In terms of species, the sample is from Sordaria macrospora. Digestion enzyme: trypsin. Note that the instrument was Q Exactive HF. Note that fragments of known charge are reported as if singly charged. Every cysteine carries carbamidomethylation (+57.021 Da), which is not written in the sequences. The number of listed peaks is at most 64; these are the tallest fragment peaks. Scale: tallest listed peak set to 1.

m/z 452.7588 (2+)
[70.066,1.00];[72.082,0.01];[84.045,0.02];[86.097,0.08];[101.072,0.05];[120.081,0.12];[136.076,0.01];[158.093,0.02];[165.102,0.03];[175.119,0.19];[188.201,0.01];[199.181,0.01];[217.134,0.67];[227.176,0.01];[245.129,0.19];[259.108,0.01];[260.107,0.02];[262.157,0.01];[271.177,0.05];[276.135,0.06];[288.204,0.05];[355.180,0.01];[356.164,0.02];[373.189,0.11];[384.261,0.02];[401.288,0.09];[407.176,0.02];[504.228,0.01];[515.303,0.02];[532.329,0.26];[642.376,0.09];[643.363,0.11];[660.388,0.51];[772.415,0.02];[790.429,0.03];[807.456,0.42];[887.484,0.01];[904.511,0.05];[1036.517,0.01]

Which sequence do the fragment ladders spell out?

With m/z 452.7588 and charge 2+, the precursor has a neutral mass of 903.503 Da.

y ions read from the C-terminal end; the starting point is water plus a proton (19.018):
y1 175.119: +156.101 = R
y2 288.204: +113.085 = L/I
y3 401.288: +113.084 = L/I
y4 532.329: +131.041 = M
y5 660.388: +128.059 = Q
y6 807.456: +147.068 = F
Gap from the last y ion to MH+: 97.05 = P

Stepping through the b ions from the N-terminus, beginning from a proton (1.007):
b2 245.129: +244.122 = possibly F + P, or L/I + M
b3 373.189: +128.060 = Q
b4 504.228: +131.039 = M
Last b ion to whole peptide (MH+, less water): 382.27 = residues not identified by this step

Answer: the peptide is PFQMLLR, with calculated mass 903.500 Da. Telling L from I takes more than these masses.

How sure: 99%
Ions assigned:
immonium P	70.066
immonium Q-NH3	84.045
immonium L/I	86.097
immonium Q	101.072
immonium F	120.081
y1-NH3	158.093
y1	175.119
internal-LL-CO	199.181
a2	217.134
internal-LL	227.176
b2	245.129
internal-QM	260.107
y2-NH3	271.177
internal-FQ	276.135
y2	288.204
b3-H2O	355.180
b3-NH3	356.164
b3	373.189
y3-NH3	384.261
y3	401.288
internal-FQM	407.176
b4	504.228
y4-NH3	515.303
y4	532.329
y5-NH3	643.363
y5	660.388
y6-NH3	790.429
y6	807.456
precursor	904.511